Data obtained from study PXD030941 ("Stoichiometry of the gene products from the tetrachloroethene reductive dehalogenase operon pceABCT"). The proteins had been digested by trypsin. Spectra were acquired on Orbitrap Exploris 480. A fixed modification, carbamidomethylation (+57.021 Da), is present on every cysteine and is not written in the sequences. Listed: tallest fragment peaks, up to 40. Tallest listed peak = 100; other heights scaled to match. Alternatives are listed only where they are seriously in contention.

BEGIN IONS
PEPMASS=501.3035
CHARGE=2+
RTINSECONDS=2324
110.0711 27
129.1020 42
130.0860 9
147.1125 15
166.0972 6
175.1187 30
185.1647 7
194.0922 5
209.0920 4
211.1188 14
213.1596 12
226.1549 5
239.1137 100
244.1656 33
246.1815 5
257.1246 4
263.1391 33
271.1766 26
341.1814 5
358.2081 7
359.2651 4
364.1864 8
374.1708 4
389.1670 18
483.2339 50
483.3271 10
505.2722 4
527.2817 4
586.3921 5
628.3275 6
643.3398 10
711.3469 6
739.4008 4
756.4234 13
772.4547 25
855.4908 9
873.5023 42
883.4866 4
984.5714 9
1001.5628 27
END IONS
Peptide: KTGEVQLVK
P(correct): 0.99
Mods: none; Molecular formula: C44H80N12O14; Monoisotopic mass: 1000.5917 Da; Precursor mass error: +0.7 ppm; Measured neutral mass: 1000.592 Da
What each peak is: [(147.1125, "y1"), (246.1815, "y2"), (359.2651, "y3"), (244.1656, "y4 2+"), (586.3921, "y5"), (772.4547, "y7"), (873.5023, "y8"), (643.3398, "b6"), (756.4234, "b7"), (855.4908, "b8"), (129.1020, "y1-H2O"), (130.0860, "y1-NH3"), (739.4008, "b7-NH3")]